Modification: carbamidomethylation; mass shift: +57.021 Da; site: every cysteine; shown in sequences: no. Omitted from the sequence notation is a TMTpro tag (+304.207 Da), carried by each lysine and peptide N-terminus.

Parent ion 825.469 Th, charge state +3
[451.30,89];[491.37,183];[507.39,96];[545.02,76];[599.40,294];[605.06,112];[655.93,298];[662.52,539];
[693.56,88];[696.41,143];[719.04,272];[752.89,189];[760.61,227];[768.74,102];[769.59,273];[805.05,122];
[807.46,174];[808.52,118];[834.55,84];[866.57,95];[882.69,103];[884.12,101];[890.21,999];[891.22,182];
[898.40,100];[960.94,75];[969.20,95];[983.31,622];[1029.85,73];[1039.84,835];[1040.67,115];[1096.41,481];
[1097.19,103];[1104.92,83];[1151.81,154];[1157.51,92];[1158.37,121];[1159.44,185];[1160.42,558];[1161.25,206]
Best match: EKDNIDITLQWLIQH - 0.99
PTMs: only the fixed ones | Chemical formula: C100[13C]14H182N24[15N]4O32 | Calculated monoisotopic mass: 2473.3826 Da | Intensity explained: 65% | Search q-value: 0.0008
Annotated peaks: 696.41 y5+; 805.05 y13++; 866.57 b2+ +EK; 491.37 b3++ +D; 605.06 b5++ +NI; 662.52 b6++ +D; 719.04 b7++ +I; 769.59 b8++ +T; 890.21 b10++ +LQ; 983.31 b11++ +W; 1039.84 b12++ +L; 1096.41 b13++ +I; 1160.42 b14++ +Q; 807.46 y6-NH3+; 760.61 b8-H2O++; 808.52 y6-NH3+ iso1

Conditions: Sample origin: Homo sapiens. Sample conditions: material: retina (macular punch inferior to fovea); mixed in multiplex: post-mortem interval 12 h and 18 h, 7 donors; fraction: high pH fraction 30% acetonitrile. The digest was prepared with trypsin. The fragmentation method was CID, and the measurements were made on Orbitrap Eclipse. Low-resolution MS/MS; allow 0.5 m/z on fragment masses.